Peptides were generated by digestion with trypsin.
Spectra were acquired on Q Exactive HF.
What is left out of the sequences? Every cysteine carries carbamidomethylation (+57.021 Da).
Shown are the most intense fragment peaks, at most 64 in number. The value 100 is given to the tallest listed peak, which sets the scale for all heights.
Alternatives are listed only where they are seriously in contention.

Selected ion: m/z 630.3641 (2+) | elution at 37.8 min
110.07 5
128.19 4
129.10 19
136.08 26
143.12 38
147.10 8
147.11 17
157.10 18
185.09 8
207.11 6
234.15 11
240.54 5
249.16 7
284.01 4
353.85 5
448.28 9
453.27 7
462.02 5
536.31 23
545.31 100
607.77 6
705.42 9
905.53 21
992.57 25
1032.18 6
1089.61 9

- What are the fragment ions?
  147.11 y1 +K | 234.15 y2 +S | 448.28 y4 +TI | 705.42 y6 +EK | 905.53 y8 +SI | 453.27 y8^2 | 992.57 y9 +S | 1089.61 y10 +P | 545.31 y10^2 | 129.10 y1-18 | 536.31 y10-18^2 | 143.12 a2 | 157.10 PS-28 internal | 185.09 PS internal

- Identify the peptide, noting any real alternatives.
  GLPSSIEKTISK
Posterior probability: 0.99

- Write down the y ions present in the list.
  y1, y2, y4, y6, y8, y9 and y10.

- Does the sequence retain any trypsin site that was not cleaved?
  1 missed: after K8.

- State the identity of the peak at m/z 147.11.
  m/z 147.11, ion y1, the last residue (K), charge 1+.

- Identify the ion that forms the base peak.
  m/z 545.31 = y10^2; the last 10 residues (PSSIEKTISK), charge 2+.